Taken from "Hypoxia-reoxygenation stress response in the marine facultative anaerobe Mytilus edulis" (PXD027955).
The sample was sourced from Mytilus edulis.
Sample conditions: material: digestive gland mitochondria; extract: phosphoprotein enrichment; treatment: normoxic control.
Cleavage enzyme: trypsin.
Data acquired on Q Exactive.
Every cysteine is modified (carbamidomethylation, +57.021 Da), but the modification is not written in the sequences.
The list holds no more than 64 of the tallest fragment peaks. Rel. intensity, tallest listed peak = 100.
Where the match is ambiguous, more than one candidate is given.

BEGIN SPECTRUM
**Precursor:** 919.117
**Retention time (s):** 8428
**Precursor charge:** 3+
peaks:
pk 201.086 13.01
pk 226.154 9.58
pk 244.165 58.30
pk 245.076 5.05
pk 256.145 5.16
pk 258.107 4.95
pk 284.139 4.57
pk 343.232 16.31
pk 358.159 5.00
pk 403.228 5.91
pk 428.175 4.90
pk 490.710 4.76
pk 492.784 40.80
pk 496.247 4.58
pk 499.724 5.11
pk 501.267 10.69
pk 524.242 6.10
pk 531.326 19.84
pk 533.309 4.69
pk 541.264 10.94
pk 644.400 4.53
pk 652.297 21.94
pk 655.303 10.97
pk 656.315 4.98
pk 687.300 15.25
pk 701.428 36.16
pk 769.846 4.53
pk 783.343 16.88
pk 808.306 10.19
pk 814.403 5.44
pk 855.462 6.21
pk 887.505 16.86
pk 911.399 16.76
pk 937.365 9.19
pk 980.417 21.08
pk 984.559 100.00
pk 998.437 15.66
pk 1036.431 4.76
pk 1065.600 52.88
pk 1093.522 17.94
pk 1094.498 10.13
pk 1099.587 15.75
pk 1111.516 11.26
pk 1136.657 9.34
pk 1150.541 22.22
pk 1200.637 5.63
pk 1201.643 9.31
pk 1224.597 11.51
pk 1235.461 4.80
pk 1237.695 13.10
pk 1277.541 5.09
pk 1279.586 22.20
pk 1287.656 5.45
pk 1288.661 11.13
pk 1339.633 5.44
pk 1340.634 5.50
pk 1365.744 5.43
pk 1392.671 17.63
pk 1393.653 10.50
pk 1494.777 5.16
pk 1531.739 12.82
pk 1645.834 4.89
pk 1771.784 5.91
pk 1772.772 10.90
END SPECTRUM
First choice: DSIAHQMQSILDESTDPWGIKVER (99%)
PTMs: none
Chemical formula: C118H187N33O41S
Bonds covered: 17 of 23
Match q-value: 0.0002
Source protein: STOM (MEDL_37492, A0A8S3T114)
Residues: 167-190
Neutral mass: 2754.329 Da
Residues the ladder does not order: D1-H5, V22-R24
Peaks accounted for: y8 984.559, y8(2+) 492.784, y6 701.428, b6 652.297, b9-18 980.417, y4 531.326, b10-18 1093.522, b7 783.343, y7 887.505, b8 911.399, y9 1099.587, b9 998.437, y13 1531.739, b11 1224.597, b10 1111.516, b10-17 1094.498, b5 524.242, y3 403.228, b16 1771.784, y10 1200.637, b12 iso1 1340.634, y11 1287.656, y14-17(2+) 814.403, b12 1339.633, int PW-28 256.145, b9(2+) 499.724, int DE 245.076, int LDE 358.159, b9-18(2+) 490.710, a5 496.247, int PW 284.139, y5 644.400, b14-17(2+) 769.846